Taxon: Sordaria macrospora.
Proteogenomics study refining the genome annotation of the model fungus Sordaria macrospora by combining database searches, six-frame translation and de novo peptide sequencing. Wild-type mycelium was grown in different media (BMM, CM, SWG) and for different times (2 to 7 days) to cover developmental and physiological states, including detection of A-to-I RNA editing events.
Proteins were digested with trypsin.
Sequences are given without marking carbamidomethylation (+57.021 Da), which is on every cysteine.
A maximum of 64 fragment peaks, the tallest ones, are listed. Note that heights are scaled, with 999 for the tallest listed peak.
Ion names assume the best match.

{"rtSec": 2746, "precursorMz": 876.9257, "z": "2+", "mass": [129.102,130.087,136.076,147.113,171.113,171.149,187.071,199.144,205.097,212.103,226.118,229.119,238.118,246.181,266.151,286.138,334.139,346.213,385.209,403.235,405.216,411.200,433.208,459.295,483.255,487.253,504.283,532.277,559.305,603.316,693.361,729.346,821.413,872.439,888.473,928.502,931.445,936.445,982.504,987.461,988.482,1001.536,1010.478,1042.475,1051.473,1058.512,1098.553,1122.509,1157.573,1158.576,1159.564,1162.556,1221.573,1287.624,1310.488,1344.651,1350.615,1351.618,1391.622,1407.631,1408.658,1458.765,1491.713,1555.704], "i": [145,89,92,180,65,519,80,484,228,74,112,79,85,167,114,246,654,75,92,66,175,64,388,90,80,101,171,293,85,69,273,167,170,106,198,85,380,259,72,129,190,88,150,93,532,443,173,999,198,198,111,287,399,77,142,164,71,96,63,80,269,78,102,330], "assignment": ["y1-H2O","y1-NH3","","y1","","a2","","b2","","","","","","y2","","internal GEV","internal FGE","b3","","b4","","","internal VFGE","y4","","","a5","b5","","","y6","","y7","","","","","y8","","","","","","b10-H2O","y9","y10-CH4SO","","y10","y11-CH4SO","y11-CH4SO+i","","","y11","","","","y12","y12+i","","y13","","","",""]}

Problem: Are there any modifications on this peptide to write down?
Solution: Yes. On the peptide: oxidation on M12.

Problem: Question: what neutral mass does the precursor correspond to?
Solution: That works out to 1751.837 Da: (m/z − 1.00728) × 2.

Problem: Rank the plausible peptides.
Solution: VVFGEVADDQSM(ox)NVVK
Assignment confidence: near certain
Competing matches: none

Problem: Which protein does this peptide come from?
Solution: Peptidyl-prolyl cis-trans isomerase (SMACR_01404, A0A8S8ZUD7), residues 182 to 197.

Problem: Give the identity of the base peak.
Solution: Ion y10 is the peak at m/z 1122.509: the last 10 residues (ADDQSMNVVK), charge 1+.

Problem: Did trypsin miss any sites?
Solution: No.